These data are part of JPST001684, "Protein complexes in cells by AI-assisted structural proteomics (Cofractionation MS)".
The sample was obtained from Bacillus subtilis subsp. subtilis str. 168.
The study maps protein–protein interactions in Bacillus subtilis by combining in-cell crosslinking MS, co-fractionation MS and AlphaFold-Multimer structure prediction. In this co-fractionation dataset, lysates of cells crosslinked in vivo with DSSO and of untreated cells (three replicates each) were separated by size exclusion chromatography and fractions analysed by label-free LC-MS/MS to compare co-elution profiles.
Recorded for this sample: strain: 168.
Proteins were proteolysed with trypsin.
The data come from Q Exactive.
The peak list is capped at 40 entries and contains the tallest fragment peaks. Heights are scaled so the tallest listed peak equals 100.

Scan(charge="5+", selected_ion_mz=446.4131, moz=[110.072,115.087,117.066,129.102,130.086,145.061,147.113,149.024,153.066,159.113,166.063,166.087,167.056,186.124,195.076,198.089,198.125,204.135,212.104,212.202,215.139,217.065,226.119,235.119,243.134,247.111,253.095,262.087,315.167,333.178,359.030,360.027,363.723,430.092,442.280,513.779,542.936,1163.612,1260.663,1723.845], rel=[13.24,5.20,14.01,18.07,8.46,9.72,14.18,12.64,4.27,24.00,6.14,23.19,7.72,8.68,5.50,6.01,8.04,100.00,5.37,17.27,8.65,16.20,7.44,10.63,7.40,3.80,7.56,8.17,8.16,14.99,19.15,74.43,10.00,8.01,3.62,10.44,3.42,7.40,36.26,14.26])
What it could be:
#1 GSVM(+15.99)NPNDHPHGGGEGRAPIGR | 90%
Mods: oxidation on M4 | Chemical formula: C90H142N34O31S | Precursor mass error: -0.4 ppm | Backbone bonds with an ion: 8 of 21 | Protein: Large ribosomal subunit protein uL2 (rplB, P42919) | Location: 222-243 | Measured neutral mass: 2227.029 Da | Residues the ladder does not order: G1-S2, V3-N5, N7-H9, G12-E15, G16-A18, P19-R22
Matched peaks: 442.280 (y4) | 363.723 (y7(2+)) | 513.779 (y11(2+)) | 1163.612 (y12) | 1260.663 (y13) | 542.936 (y16(3+)) | 1723.845 (y17) | 145.061 (b2) | 226.119 (b3-18) | 117.066 (a2) | 110.072 (imm(H))